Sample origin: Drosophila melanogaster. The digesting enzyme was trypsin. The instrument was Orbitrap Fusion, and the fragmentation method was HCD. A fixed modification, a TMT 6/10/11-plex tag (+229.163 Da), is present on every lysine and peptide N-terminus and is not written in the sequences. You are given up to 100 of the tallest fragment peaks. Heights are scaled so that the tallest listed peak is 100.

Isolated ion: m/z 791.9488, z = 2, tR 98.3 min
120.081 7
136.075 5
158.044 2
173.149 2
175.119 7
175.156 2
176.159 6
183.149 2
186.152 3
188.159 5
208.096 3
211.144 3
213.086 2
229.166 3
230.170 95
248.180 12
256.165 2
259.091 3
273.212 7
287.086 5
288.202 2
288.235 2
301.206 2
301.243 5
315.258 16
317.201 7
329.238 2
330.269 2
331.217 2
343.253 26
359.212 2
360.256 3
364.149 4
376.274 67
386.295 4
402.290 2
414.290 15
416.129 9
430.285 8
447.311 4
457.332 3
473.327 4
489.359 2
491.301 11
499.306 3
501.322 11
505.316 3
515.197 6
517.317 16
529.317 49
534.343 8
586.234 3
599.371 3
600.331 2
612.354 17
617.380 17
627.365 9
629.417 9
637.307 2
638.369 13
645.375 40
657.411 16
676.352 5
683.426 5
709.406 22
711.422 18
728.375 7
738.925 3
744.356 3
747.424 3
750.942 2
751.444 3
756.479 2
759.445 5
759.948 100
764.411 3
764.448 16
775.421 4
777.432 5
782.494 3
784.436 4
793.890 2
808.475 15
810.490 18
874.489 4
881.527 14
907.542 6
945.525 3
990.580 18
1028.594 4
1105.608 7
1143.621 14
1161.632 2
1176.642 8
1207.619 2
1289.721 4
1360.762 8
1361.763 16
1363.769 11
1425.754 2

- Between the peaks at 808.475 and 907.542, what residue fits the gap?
  The difference is 99.067, which corresponds to valine (V), residue mass 99.068.

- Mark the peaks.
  {"120.081": "imm(F)", "230.170": "tag ion", "315.258": "a1", "343.253": "b1", "376.274": "y1", "386.295": "a2", "414.290": "b2", "491.301": "y2", "501.322": "a3", "529.317": "b3", "612.354": "b4-CH4SO", "638.369": "y3", "676.352": "b4", "709.406": "y4", "711.422": "b5-CH4SO", "747.424": "a5", "759.948": "parent-CH4SO++", "775.421": "b5", "808.475": "y5", "810.490": "b6-CH4SO", "874.489": "b6", "881.527": "b7-CH4SO", "907.542": "y6", "945.525": "b7", "990.580": "y7-CH4SO", "1028.594": "b8-CH4SO", "1105.608": "y8-CH4SO", "1143.621": "b9-CH4SO", "1176.642": "y9-CH4SO", "1207.619": "b9"}

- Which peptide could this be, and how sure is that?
  LADM[Oxidation]VVAFDK (secure)

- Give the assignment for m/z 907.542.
  At m/z 907.542 the ion is y6, which denotes the last 6 residues (VVAFDK), charge 1+.

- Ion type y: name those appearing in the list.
  y1, y2, y3, y4, y5 and y6.

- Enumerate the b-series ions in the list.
  b1, b2, b3, b4, b5, b6, b7 and b9.

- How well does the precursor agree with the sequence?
  The error is -0.7 ppm, given a calculated m/z of 791.9494.